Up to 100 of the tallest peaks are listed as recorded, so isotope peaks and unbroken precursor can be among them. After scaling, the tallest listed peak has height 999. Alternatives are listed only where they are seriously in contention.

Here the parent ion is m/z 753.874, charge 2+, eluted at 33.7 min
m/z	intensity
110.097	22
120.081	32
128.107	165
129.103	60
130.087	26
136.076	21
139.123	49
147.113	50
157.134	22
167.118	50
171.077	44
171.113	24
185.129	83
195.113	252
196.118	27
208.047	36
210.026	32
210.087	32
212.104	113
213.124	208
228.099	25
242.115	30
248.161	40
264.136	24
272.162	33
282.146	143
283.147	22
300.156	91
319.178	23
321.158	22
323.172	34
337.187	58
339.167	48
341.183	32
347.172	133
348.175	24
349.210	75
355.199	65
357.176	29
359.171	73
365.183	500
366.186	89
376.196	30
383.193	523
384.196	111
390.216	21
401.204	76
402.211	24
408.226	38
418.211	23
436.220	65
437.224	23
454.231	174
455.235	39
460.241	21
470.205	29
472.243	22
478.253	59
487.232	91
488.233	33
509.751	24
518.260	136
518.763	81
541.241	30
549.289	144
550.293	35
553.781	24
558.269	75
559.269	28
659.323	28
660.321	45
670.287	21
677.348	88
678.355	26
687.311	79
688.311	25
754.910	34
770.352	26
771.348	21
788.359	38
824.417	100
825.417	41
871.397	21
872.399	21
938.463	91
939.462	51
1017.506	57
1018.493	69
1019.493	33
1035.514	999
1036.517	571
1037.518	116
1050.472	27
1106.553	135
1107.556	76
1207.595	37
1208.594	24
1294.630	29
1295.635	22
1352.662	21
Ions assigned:
120.081,immonium F
128.107,a1
129.103,y1-H2O
130.087,y1-NH3
147.113,y1
185.129,a2
195.113,b2-H2O
196.118,b2-H2O iso1
212.104,internal-PN
213.124,b2
248.161,y2
272.162,a3
282.146,b3-H2O
283.147,b3-H2O iso1
300.156,b3
347.172,internal-FQA
348.175,internal-FQA iso1
349.210,y3
357.176,internal-STAP
359.171,internal-PNF
383.193,b4-H2O
384.196,b4-H2O iso1
401.204,b4
402.211,b4 iso1
454.231,b5-H2O
455.235,b5-H2O iso1
460.241,y4-H2O
472.243,b5
478.253,y4
487.232,internal-PNFQ
488.233,internal-PNFQ iso1
509.751,y9-NH3^2
518.260,y9^2
518.763,y9^2 iso1
549.289,y5
550.293,y5 iso1
553.781,y10^2
558.269,internal-PNFQA
559.269,internal-PNFQA iso1
660.321,y6-NH3
677.348,y6
678.355,y6 iso1
687.311,internal-PNFQAE
688.311,internal-PNFQAE iso1
824.417,y7
825.417,y7 iso1
938.463,y8
939.462,y8 iso1
1017.506,y9-H2O
1018.493,y9-NH3
1019.493,y9-NH3 iso1
1035.514,y9
1036.517,y9 iso1
1037.518,y9 iso2
1106.553,y10
1107.556,y10 iso1
1207.595,y11
1208.594,y11 iso1
1294.630,y12
1295.635,y12 iso1
Rank 1: [+42.0106]-LGSTAPNFQAETTK
Assignment confidence: fairly high
PTMs: acetylation on the N-terminus | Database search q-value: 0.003 | Source protein: Thioredoxin domain-containing protein (FUG_LOCUS343290, A0A4E9EDH4) | Species: Gibberella zeae | Neutral mass: 1505.733 Da | Order taken from the database: L1-G2

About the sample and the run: The biological material was derived from Fusarium graminearum. Sample conditions: extract: stress granule-enriched fraction. The peptides come from proteins digested with trypsin. Instrument: Q Exactive.